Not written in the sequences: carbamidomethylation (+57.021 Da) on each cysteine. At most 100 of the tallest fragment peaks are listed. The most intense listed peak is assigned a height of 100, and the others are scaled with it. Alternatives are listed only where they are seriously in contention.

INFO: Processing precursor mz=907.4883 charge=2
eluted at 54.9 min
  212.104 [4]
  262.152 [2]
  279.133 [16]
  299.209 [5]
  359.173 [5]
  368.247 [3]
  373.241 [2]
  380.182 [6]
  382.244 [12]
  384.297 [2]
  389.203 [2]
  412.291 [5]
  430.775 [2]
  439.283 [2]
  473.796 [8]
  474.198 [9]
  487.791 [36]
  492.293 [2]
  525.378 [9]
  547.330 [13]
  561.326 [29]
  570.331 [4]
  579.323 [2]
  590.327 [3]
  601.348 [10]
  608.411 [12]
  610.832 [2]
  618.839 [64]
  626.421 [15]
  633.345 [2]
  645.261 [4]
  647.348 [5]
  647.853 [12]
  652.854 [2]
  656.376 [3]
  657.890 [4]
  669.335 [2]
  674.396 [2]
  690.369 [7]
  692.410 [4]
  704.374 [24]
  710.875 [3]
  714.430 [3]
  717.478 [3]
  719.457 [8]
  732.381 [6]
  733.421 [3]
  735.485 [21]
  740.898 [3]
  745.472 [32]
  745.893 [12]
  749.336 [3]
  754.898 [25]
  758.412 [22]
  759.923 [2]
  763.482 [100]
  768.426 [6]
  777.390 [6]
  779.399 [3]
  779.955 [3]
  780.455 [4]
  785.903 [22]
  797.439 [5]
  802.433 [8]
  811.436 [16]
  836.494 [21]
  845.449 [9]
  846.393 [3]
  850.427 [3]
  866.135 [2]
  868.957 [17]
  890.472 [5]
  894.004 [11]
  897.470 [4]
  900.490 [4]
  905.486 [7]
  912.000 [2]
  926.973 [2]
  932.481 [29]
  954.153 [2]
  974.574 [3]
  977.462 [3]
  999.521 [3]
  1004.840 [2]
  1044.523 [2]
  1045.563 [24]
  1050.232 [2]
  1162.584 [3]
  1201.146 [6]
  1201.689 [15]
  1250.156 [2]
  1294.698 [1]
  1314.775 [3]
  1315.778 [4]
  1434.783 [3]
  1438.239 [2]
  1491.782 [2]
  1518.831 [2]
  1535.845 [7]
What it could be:
#1 AAHVISIGSPTLSSLTPY	40%
Peak assignments: y2 at 279.133 | b16 at 1535.845 | b16(2+) at 768.426 | y3 at 380.182 | b7 at 692.410 | b15 at 1434.783 | b5 at 492.293 | b7-H2O at 674.396 | b6 at 579.323

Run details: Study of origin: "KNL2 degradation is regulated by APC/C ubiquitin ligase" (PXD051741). Source species: Arabidopsis thaliana. Sample conditions: extract: IgG bead affinity purification, in-gel tryptic digest. The digest was prepared with trypsin. The data come from maXis.